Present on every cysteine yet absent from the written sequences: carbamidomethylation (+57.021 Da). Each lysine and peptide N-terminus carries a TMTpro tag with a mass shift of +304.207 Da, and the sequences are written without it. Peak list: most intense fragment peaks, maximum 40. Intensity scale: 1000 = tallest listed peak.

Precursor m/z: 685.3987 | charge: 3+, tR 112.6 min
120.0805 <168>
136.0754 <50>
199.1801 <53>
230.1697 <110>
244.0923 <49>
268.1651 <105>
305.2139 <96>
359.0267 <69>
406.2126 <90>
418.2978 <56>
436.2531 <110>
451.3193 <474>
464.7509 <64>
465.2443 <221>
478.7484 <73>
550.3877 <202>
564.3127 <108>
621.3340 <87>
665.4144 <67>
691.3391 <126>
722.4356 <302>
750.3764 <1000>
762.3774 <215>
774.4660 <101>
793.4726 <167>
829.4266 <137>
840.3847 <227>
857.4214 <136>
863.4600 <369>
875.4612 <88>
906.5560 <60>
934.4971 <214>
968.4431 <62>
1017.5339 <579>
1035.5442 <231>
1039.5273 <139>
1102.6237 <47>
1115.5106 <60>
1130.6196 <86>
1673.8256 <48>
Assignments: 451.3193: y1 +K, 550.3877: y2 +V, 665.4144: y3 +D, 722.4356: y4 +G, 793.4726: y5 +A, 906.5560: y6 +L, 436.2531: b1 +M, 564.3127: b2 +Q, 621.3340: b3 +G, 750.3764: b4 +E, 863.4600: b5 +I, 934.4971: b6 +A, 1035.5442: b7 +T, 1017.5339: b7-18, 1130.6196: b8-18, 244.0923: int(AGD), 305.2139: whole tag
Putative peptide: MQGEIATILAGDVK (0.99)
PTMs: only the fixed ones
Chemical formula: C78[13C]14H158N18[15N]4O27S
Calculated mass: 2053.1739 Da
Precursor mass error: +0.2 ppm
Matched intensity: 63%
Bonds covered: 13 of 13
Termini: one end was not made by the enzyme
Order taken from the database: none

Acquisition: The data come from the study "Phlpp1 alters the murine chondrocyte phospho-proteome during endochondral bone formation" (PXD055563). Source species: Mus musculus. Recorded for this sample: material: chondrocytes; extract: total protein (unenriched); fraction: 09. Proteins were subjected to digestion with trypsin. Measured on Orbitrap Fusion Lumos.